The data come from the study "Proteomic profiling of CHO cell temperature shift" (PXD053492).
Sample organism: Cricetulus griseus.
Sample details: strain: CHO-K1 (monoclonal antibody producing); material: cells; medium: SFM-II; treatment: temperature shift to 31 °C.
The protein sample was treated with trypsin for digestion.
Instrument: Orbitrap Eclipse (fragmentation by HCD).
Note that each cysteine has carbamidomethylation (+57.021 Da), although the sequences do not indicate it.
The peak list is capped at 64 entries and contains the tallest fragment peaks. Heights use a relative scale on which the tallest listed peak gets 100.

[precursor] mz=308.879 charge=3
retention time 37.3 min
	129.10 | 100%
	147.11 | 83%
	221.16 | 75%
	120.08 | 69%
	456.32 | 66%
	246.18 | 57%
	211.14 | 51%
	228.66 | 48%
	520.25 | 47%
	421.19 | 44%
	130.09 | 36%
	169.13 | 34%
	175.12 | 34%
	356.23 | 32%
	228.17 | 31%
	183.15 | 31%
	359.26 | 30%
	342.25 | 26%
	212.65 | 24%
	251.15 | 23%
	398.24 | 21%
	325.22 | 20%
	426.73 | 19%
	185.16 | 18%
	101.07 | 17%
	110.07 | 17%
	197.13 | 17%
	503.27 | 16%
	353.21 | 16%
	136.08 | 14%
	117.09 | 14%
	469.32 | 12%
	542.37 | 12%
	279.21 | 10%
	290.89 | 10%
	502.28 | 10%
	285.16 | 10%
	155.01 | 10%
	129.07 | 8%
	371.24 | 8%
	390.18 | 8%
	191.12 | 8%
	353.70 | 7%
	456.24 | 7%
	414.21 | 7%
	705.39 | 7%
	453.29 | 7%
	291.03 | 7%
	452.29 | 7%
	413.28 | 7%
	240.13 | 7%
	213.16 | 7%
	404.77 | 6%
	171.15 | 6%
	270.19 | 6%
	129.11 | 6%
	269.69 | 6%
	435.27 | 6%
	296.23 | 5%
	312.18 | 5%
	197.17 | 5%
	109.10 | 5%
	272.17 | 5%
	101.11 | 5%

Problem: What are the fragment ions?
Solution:
147.11: y1+
246.18: y2+
359.26: y3+
456.32: y4+
228.66: y4++
413.28: y7++
228.17: b2+
356.23: b3+
469.32: b4+
129.10: y1-H2O+
130.09: y1-NH3+
404.77: y7-NH3++
211.14: b2-NH3+
452.29: b4-NH3+
101.07: Q immonium
101.11: K immonium

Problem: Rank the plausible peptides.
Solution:
1. VKQLPLVK [near certain]

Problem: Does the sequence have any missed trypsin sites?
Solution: Count: 1. Location: after K2.